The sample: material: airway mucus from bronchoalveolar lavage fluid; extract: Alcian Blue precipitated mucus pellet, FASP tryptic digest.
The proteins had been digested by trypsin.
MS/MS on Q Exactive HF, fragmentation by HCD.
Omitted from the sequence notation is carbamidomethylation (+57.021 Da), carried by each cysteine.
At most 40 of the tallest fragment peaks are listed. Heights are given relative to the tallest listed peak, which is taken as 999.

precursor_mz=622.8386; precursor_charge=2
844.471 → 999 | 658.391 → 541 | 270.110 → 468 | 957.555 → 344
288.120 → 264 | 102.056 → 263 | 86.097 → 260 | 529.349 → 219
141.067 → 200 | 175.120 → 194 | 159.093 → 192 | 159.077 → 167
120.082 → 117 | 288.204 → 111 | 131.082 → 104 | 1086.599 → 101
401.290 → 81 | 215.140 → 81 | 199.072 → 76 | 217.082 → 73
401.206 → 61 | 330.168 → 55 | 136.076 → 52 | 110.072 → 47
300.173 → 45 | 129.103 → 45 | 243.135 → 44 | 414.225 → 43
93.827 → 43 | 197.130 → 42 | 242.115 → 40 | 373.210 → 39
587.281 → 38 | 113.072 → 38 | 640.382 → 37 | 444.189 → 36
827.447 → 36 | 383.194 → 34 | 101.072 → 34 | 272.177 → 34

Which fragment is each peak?
y1 (175.120), y2 (288.204), y3 (401.290), y4 (529.349), y5 (658.391), y6 (844.471), y7 (957.555), y8 (1086.599), b2 (159.077), b3 (288.120), b4 (401.206), b5 (587.281), y5-H2O (640.382), y6-NH3 (827.447), y6-NH3^2+ (414.225), b2-H2O (141.067), b3-H2O (270.110), b4-H2O (383.194), a2 (131.082), a4 (373.210), int SE-H2O (199.072), int EL-CO (215.140), int SE (217.082), int EL (243.135), int LW-CO (272.177), int LW (300.173), int SEL (330.168), int WEQ (444.189), immonium L/I (86.097), immonium Q (101.072), immonium E (102.056), immonium W (159.093)

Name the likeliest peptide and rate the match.
ASELWEQILR
Confidence in the match: 0.99

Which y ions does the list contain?
y1, y2, y3, y4, y5, y6, y7 and y8.

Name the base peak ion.
Assignment for m/z 844.471: y6, i.e. the last 6 residues (WEQILR), charge 1+.

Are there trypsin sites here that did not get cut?
No, none.

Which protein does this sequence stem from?
Tetratricopeptide repeat protein 38 (TTC38, A0A9L0TIW2), residues 127 to 136.